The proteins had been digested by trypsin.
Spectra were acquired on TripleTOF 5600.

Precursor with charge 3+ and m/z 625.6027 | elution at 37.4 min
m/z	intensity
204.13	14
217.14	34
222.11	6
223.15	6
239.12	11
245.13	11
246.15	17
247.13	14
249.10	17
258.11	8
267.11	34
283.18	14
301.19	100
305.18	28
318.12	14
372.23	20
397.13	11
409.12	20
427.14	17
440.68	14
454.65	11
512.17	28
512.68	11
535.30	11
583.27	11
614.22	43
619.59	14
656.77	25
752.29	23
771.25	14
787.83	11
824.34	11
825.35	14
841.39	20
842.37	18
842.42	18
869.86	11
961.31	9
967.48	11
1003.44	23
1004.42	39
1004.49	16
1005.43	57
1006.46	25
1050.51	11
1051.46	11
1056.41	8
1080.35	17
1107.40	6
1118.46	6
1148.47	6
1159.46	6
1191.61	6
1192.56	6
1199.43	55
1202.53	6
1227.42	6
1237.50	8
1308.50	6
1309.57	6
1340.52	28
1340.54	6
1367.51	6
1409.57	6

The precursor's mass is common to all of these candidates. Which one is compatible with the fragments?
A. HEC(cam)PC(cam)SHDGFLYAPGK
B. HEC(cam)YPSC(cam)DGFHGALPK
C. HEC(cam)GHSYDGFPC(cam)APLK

A

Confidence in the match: very high, 99%
Explained peaks: y2 at 204.13, a2 at 239.12, b2-H2O at 249.10, b2 at 267.11, y3 at 301.19, y4 at 372.23, b3-H2O at 409.12, b3 at 427.14, b7++ at 454.65, b8++ at 512.17, y5 at 535.30, b10++ at 614.22, p-H2O+++ at 619.59, b12++ at 752.29, b6 at 771.25, y9 at 967.48, b9 at 1080.35, a10 at 1199.43, b10 at 1227.42, b11 at 1340.52